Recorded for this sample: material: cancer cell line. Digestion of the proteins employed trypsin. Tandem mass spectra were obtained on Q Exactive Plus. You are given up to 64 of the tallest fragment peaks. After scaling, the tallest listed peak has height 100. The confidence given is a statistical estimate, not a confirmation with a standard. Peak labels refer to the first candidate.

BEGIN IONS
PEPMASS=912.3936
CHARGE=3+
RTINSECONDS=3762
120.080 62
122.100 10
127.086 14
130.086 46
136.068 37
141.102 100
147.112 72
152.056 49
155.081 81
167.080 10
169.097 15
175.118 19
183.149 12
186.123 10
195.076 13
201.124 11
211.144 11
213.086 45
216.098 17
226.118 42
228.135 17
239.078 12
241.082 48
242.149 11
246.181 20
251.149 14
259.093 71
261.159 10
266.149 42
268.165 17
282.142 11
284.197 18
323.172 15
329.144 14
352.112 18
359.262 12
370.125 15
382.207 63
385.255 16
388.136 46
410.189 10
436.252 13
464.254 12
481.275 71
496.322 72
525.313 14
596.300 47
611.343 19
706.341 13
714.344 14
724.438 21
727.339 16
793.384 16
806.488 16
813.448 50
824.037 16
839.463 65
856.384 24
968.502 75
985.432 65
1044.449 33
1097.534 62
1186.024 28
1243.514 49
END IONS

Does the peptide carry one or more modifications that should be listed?
Yes. What should be reported: phosphorylation on S1.

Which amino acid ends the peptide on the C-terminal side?
K, that is, lysine.

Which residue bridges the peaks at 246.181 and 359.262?
Here the gap is 113.081, a match for leucine or isoleucine (L/I) with its residue mass of 113.084.

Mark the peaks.
147.112 → y1+
246.181 → y2+
359.262 → y3+
496.322 → y4+
611.343 → y5+
724.438 → y6+
839.463 → y7+
968.502 → y8+
1097.534 → y9+
1044.449 → y17++
130.086 → y1-NH3+
169.097 → b2-H3PO4+
266.149 → b3-H3PO4+
323.172 → b4-H3PO4+
436.252 → b5-H3PO4+
239.078 → a2+
268.165 → internal-PGL
329.144 → internal-NVD
370.125 → internal-EEE-H2O
382.207 → internal-PGLN
388.136 → internal-EEE
481.275 → internal-PGLNV
596.300 → internal-PGLNVD

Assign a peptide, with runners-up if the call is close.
{"S[+79.9663]VPGLNVDMEEEEEEEDIDHLVK": 0.99}

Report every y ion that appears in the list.
y1, y2, y3, y4, y5, y6, y7, y8, y9 and y17.

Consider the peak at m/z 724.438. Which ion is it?
Peak m/z 724.438 -> y6+: the last 6 residues (IDHLVK), charge 1+.